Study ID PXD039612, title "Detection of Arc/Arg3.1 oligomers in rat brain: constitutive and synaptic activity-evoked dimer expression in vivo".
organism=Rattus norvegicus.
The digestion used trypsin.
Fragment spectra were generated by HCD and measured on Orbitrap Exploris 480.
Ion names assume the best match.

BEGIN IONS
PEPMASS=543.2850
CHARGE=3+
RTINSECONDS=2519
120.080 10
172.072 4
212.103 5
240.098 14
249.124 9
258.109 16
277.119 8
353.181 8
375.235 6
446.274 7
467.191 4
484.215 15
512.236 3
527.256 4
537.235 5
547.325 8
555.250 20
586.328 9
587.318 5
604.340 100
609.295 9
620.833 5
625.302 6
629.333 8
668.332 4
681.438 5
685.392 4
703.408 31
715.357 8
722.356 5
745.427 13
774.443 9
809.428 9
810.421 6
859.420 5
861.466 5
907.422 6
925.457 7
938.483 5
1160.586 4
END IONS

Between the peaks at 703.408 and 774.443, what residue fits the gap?
That is a gap of 71.035, so it matches alanine (A) (residue mass 71.037).

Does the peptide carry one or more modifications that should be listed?
The answer is no.

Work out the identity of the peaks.
| m/z | ion |
|---|---|
| 375.235 | y3 |
| 446.274 | y4 |
| 547.325 | y5 |
| 604.340 | y6 |
| 703.408 | y7 |
| 774.443 | y8 |
| 1160.586 | y13 |
| 629.333 | y14^2+ |
| 258.109 | b2 |
| 586.328 | y6-18 |
| 587.318 | y6-17 |
| 685.392 | y7-18 |
| 240.098 | b2-18 |
| 353.181 | b3-18 |
| 722.356 | b8-18 |
| 907.422 | b10-18 |
| 172.072 | GN internal |
| 212.103 | PGG internal |
| 484.215 | PGGTGN internal |

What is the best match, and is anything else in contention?
EQLPGGTGNAVGTASIR [0.99]

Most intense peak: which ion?
The peak at m/z 604.340 is y6: the last 6 residues (GTASIR), charge 1+.

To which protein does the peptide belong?
Gamma-aminobutyric acid receptor subunit alpha-5 (Gabra5, P19969), residues 392 to 408.

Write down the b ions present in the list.
b2.